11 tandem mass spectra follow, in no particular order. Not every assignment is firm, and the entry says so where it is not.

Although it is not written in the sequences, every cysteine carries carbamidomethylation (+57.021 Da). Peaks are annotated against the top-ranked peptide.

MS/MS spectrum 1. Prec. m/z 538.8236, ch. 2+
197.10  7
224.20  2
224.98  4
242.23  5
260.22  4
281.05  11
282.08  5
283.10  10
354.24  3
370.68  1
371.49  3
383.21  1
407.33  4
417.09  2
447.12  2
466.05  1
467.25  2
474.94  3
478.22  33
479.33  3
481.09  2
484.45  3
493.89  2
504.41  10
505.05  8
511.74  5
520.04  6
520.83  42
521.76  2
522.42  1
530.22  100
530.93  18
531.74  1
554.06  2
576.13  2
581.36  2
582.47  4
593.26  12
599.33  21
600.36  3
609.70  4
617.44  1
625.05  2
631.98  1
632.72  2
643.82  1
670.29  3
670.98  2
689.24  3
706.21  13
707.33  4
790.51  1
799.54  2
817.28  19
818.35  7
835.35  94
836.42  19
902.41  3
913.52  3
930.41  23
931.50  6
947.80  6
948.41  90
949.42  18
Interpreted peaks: 260.22 [y2] | 478.22 [y4] | 593.26 [y5] | 706.21 [y6] | 835.35 [y7] | 948.41 [y8] | 599.33 [b5] | 670.29 [b6] | 817.28 [b7] | 930.41 [b8] | 689.24 [y6-NH3] | 224.20 [b2-H2O] | 224.98 [b2-NH3] | 581.36 [b5-H2O] | 913.52 [b8-NH3] | 902.41 [a8] | 479.33 [y4 M+1] | 600.36 [b5 M+1] | 707.33 [y6 M+1] | 836.42 [y7 M+1] | 949.42 [y8 M+1]
Likeliest peptide: KIELDAFLK (prob. 99%)
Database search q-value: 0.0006; From protein: ATP synthase subunit alpha, mitochondrial (ATPA, P0C522)

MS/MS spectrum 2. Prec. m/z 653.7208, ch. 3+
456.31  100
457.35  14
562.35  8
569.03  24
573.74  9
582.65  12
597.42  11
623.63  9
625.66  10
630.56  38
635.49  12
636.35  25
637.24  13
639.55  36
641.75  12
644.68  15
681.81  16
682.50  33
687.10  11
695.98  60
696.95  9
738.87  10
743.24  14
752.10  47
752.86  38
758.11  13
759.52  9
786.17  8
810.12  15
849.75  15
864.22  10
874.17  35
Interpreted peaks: 456.31 [y4] | 682.50 [y6] | 562.35 [y11 2+] | 874.17 [y16 2+] | 639.55 [b12 2+] | 695.98 [b13 2+] | 630.56 [b12-H2O 2+ or y12 2+] | 457.35 [y4 M+1]
Likeliest peptide: LVELLMHPSASVLIPALR (prob. 90%)
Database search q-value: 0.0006; From protein: Importin subunit alpha-1b (Os05g0155601, Q9SLX0)

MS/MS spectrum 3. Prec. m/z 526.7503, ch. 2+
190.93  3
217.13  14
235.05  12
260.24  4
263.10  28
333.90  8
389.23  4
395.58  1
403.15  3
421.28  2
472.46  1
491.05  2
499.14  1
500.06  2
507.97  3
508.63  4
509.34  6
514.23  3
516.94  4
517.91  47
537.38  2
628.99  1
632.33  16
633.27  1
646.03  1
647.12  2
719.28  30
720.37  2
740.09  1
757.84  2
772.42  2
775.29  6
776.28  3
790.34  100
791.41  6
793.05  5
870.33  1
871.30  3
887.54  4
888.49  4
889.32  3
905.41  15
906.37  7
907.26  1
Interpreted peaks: 260.24 [y2] | 389.23 [y3] | 632.33 [y5] | 719.28 [y6] | 790.34 [y7] | 905.41 [y8] | 263.10 [b2] | 421.28 [b4] | 906.37 [b8] | 887.54 [y8-H2O] | 403.15 [b4-H2O] | 647.12 [b6-NH3] | 775.29 [b7-H2O] | 235.05 [a2] | 517.91 [precursor-H2O 2+] | 633.27 [y5 M+1] | 720.37 [y6 M+1] | 791.41 [y7 M+1] | 907.26 [b8 M+1]
Likeliest peptide: FDASNEEIK (prob. 99%)
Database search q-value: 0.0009; From protein: Os01g0142200 protein (Os01g0142200, A0A0P0UY35)

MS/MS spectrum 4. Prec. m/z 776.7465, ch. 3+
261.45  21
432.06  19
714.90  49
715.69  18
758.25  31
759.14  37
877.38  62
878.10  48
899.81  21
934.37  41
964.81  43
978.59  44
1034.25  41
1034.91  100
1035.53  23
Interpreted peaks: 899.81 [y8] | 714.90 [y12 2+] | 877.38 [y15 2+] | 934.37 [y16 2+] | 261.45 [y2 or b2] | 1034.91 [y18 2+ or b18 2+]
Likeliest peptide: LFLSNPDLPERFEIDAPLNK (prob. 90%)
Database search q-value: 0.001; From protein: Putative 12-oxophytodienoate reductase 11 (OPR11, B9FSC8)

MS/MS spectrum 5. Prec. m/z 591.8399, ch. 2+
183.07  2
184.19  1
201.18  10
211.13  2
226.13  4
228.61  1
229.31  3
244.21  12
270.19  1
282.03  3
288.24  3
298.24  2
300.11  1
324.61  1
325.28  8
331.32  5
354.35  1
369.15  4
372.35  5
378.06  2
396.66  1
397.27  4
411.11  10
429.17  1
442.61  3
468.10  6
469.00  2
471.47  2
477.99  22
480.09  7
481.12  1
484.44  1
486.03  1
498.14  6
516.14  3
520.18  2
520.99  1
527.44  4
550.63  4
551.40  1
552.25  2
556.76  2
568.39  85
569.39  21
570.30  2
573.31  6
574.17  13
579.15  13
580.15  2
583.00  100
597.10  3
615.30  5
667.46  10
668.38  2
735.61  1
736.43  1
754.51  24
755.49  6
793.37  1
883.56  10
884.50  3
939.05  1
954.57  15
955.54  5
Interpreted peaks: 244.21 [y2] | 372.35 [y3] | 568.39 [y5] | 667.46 [y6] | 754.51 [y7] | 883.56 [y8] | 954.57 [y9] | 477.99 [y9 2+] | 527.44 [y10 2+] | 516.14 [b5] | 615.30 [b6] | 226.13 [y2-H2O] | 411.11 [b4-H2O] | 201.18 [a2] | 583.00 [precursor-H2O 2+] | 569.39 [y5 M+1] | 668.38 [y6 M+1] | 755.49 [y7 M+1] | 884.50 [y8 M+1] | 955.54 [y9 M+1]
Likeliest peptide: EVAESVPVKPK (prob. 99%)
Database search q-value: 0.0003

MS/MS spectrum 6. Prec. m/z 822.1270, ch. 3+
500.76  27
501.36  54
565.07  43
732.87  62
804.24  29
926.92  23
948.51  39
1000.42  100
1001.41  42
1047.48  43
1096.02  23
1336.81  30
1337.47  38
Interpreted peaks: 1000.42 [y10] | 500.76 [y10 2+] | 565.07 [y11 2+] | 948.51 [y18 2+] | 1047.48 [y20 2+] | 1336.81 [b13] | 732.87 [b14 2+] | 1096.02 [b21 2+] | 1001.41 [y10 M+1]
Likeliest peptide: DALAVVAEVLQQVKPEEITGVAGK (prob. 60%) or other (prob. 40%)

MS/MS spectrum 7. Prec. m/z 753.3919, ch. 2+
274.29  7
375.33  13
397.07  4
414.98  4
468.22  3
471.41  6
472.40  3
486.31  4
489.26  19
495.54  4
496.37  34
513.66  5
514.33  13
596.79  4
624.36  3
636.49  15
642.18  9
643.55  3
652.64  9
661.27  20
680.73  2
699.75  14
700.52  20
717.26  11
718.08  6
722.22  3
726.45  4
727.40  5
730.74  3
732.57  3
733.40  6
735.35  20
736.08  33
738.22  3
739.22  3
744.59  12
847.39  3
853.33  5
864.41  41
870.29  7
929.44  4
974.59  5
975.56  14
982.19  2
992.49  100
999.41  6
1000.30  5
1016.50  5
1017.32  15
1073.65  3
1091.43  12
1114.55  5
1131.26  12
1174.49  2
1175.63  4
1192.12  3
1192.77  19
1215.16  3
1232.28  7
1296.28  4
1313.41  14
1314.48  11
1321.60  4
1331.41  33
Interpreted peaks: 274.29 [y2] | 375.33 [y3] | 489.26 [y4] | 636.49 [y5] | 864.41 [y7] | 992.49 [y8] | 1091.43 [y9] | 1192.77 [y10] | 596.79 [y10 2+] | 1321.60 [y11] | 661.27 [y11 2+] | 514.33 [b5] | 642.18 [b6] | 870.29 [b8] | 1017.32 [b9] | 1331.41 [b12] | 733.40 [y6-NH3] | 847.39 [y7-NH3] | 974.59 [y8-H2O] | 975.56 [y8-NH3] | 1073.65 [y9-H2O] | 1174.49 [y10-H2O] | 1175.63 [y10-NH3] | 397.07 [b4-H2O] | 496.37 [b5-H2O] | 624.36 [b6-H2O] | 738.22 [b7-H2O] | 739.22 [b7-NH3] | 853.33 [b8-NH3] | 999.41 [b9-H2O] | 1114.55 [b10-NH3] | 486.31 [a5] | 744.59 [precursor-H2O 2+]
Likeliest peptide: AIETVQNNFNTVR (prob. 99%)
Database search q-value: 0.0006; From protein: Ribosome-recycling factor, chloroplastic (Os07g0570700, A3BLC3)

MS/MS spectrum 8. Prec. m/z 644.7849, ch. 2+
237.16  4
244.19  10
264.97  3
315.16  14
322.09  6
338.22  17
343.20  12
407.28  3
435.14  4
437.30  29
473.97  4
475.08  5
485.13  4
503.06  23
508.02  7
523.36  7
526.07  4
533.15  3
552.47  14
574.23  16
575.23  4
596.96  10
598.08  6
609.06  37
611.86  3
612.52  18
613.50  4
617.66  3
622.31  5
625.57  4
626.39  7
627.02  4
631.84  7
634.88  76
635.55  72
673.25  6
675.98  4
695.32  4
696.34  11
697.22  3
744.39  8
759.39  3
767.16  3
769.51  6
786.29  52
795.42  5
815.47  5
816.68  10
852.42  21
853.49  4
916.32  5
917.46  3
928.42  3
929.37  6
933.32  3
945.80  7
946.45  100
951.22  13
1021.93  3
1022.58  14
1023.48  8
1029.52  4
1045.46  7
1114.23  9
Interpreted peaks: 338.22 [y2] | 437.30 [y3] | 552.47 [y4] | 786.29 [y6] | 946.45 [y7] | 1045.46 [y8] | 523.36 [y8 2+] | 609.06 [y10 2+] | 244.19 [b3] | 343.20 [b4] | 503.06 [b5] | 852.42 [b8] | 951.22 [b9] | 928.42 [y7-H2O] | 929.37 [y7-NH3] | 485.13 [b5-H2O] | 933.32 [b9-H2O] | 315.16 [a4] | 635.55 [precursor-H2O 2+] | 853.49 [b8 M+1]
Likeliest peptide: AGDVCFSDVYR (prob. 99%)
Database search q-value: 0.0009

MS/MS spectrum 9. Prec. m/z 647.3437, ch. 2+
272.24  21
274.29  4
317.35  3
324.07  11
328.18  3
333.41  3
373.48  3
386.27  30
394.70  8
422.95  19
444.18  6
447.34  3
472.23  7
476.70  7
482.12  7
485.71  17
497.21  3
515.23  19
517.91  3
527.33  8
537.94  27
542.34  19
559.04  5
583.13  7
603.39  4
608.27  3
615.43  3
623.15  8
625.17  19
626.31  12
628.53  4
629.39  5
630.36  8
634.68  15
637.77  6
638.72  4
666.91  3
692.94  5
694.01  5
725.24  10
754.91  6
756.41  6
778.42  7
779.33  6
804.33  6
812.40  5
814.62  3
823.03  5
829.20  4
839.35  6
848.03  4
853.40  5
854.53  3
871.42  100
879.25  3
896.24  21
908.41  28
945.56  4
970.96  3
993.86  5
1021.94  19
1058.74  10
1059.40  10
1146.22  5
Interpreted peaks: 272.24 [y2] | 386.27 [y3] | 515.23 [y4] | 756.41 [y6] | 871.42 [y7] | 485.71 [y8 2+] | 542.34 [y9 2+] | 324.07 [b3] | 908.41 [b8] | 497.21 [y4-H2O] | 625.17 [y5-H2O] | 853.40 [y7-H2O]
Likeliest peptide: [-17.0265]-QVLVDLQENPR (prob. 99%)
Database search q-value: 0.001

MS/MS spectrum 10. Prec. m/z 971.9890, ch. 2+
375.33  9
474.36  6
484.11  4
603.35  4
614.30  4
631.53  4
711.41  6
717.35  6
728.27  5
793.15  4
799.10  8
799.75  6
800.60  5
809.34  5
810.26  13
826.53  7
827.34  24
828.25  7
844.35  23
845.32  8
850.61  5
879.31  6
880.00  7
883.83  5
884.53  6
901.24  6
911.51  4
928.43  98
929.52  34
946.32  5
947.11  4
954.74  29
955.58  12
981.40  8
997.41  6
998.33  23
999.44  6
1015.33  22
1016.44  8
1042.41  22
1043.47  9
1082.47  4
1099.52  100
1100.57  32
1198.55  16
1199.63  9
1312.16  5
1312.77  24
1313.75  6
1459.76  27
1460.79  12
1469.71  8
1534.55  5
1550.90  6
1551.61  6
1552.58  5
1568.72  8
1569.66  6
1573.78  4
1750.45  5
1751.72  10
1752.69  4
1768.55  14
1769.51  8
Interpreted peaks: 375.33 [y3] | 474.36 [y4] | 928.43 [y8] | 1042.41 [y9] | 1099.52 [y10] | 1198.55 [y11] | 1312.77 [y12] | 1459.76 [y13] | 879.31 [y16 2+] | 484.11 [b5] | 844.35 [b8] | 901.24 [b9] | 1015.33 [b10] | 1469.71 [b14] | 1568.72 [b15] | 1768.55 [b17] | 911.51 [y8-NH3] | 1082.47 [y10-NH3] | 614.30 [b6-NH3] | 728.27 [b7-NH3] | 826.53 [b8-H2O] | 827.34 [b8-NH3] | 884.53 [b9-NH3] | 997.41 [b10-H2O] | 998.33 [b10-NH3] | 1551.61 [b15-NH3] | 1751.72 [b17-NH3] | 828.25 [b8-NH3 M+1] | 845.32 [b8 M+1] | 929.52 [y8 M+1] | 999.44 [b10-NH3 M+1] | 1016.44 [b10 M+1] | 1043.47 [y9 M+1] | 1100.57 [y10 M+1] | 1199.63 [y11 M+1] | 1313.75 [y12 M+1] | 1460.79 [y13 M+1] | 1552.58 [b15-NH3 M+1] | 1569.66 [b15 M+1] | 1752.69 [b17-NH3 M+1] | 1769.51 [b17 M+1]
Likeliest peptide: ANGQIFNVGNPNNEVTVR (prob. 99%)
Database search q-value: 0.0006; From protein: UDP-D-apiose/UDP-D-xylose synthase (Os01g0969100, Q8S9Z2)

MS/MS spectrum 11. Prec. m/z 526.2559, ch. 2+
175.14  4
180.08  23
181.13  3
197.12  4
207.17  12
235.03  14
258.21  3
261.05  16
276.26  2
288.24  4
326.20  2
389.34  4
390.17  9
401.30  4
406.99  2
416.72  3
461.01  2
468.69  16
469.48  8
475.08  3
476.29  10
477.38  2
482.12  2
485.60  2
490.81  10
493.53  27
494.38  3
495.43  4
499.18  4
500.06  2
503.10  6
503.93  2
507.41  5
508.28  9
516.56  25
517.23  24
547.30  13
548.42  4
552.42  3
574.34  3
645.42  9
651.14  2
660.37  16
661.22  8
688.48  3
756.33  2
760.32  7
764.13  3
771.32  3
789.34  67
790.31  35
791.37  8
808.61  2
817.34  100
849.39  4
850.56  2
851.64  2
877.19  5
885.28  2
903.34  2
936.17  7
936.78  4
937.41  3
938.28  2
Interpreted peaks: 175.14 [y1] | 288.24 [y2] | 401.30 [y3] | 645.42 [y5] | 760.32 [y6] | 817.34 [y7] | 490.81 [y8 2+] | 235.03 [b2] | 651.14 [b6] | 207.17 [a2] | 849.39 [a8] | 517.23 [precursor-H2O 2+]
Likeliest peptide: AYGDDEIIR (prob. 99%)
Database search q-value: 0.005

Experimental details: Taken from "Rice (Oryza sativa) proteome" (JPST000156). Sample origin: Oryza sativa. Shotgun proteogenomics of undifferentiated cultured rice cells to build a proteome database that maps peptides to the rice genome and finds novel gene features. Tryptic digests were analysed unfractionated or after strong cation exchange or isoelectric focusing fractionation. The proteins were cleaved with trypsin. Instrument used: LTQ Orbitrap. MS2 resolution: low (0.5 m/z tolerance).